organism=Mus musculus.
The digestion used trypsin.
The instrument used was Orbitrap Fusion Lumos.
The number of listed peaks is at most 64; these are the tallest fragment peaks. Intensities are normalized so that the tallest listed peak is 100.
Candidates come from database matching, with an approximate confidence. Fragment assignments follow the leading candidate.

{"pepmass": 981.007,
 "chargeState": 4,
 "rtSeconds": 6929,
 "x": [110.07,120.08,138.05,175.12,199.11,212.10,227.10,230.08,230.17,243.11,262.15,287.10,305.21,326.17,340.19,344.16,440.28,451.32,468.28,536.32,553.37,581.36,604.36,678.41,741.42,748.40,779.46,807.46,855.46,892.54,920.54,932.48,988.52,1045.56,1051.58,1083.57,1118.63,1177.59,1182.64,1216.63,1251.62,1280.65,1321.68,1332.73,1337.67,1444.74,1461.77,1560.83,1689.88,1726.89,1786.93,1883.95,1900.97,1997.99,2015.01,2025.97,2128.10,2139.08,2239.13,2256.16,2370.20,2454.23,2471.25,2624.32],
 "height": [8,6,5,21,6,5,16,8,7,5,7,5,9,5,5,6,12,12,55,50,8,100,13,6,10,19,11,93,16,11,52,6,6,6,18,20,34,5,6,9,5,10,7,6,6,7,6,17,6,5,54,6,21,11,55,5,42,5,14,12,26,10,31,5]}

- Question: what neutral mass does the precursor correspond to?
  In daltons, 3919.999, from (m/z − 1.00728) × 4.

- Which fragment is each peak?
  {"581.36": "b2", "807.46": "b4", "2015.01": "y17", "468.28": "b1", "1786.93": "y15", "920.54": "b5", "536.32": "y4", "2128.10": "y18", "1118.63": "y9", "2471.25": "y21", "2370.20": "y20", "175.12": "y1", "1900.97": "y16", "748.40": "y6", "1051.58": "b6", "1560.83": "y13", "227.10": "internal PE", "2239.13": "y19-NH3", "440.28": "a1", "2256.16": "y19", "779.46": "a4", "1997.99": "y17-NH3", "892.54": "a5", "2454.23": "y21-NH3", "1280.65": "b8", "1216.63": "y10-NH3", "305.21": "intact tag", "230.08": "internal ND", "553.37": "a2", "1444.74": "y12-NH3", "120.08": "F immonium", "1689.88": "y14", "1337.67": "b9", "199.11": "internal PE-CO", "678.41": "b3", "1332.73": "y11", "1461.77": "y12", "988.52": "y8-NH3", "344.16": "internal TNQ", "1883.95": "y16-NH3", "243.11": "internal NQ", "212.10": "internal NP", "326.17": "internal PEV", "287.10": "internal NDG", "340.19": "internal LPE", "2624.32": "y23-NH3"}

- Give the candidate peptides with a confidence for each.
  [TMTpro]-YLPEIMNDGLTNQINNPEVEVDITRPDTFIR
ID confidence: 99%

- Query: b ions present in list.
  b1, b2, b3, b4, b5, b6, b8 and b9.

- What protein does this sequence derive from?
  Glypican-6 (Gpc6, Q9R087), residues 431 to 461.

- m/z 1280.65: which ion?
  The peak at m/z 1280.65 is b8: the first 8 residues (YLPEIMND), charge 1+.

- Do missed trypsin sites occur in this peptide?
  No site was missed.